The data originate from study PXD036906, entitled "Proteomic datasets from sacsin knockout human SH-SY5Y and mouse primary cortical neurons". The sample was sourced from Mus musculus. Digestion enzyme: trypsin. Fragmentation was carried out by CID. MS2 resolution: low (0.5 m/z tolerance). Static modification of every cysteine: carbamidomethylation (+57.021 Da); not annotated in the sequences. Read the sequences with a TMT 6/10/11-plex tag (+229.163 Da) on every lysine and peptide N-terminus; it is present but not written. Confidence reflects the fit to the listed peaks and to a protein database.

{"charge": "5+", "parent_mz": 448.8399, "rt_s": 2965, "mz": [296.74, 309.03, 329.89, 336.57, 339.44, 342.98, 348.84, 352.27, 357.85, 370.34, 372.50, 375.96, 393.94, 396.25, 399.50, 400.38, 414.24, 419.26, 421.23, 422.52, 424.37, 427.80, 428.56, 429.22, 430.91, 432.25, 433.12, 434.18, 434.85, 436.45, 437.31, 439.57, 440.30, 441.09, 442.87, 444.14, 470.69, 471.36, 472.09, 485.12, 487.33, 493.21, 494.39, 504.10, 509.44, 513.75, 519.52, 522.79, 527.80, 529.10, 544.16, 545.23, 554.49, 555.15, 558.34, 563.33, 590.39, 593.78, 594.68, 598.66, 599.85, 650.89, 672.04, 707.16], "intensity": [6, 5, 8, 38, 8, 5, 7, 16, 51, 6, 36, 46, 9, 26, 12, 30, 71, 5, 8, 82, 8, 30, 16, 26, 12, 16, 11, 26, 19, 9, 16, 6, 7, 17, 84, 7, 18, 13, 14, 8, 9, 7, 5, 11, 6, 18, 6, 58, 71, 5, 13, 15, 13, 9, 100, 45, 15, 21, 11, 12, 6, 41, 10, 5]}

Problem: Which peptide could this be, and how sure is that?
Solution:
#1 GHPAGMTYAANILPHHPAR, 99%

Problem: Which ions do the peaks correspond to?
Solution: y6(2+) = 357.85 | y10(3+) = 375.96 | a2 = 396.25 | y7(2+) = 414.24 | b2 = 424.37 | b8(2+) = 522.79 | y9(2+) = 527.80 | b9(2+) = 558.34 | y10(2+) = 563.33 | b10(2+) = 593.78 | b11(2+) = 650.89

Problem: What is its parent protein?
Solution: Acid-sensing ion channel 1 (Asic1, Q6NXK8), residues 500 to 518.

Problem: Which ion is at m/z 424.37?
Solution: The peak at m/z 424.37 is b2: the first 2 residues (GH), charge 1+.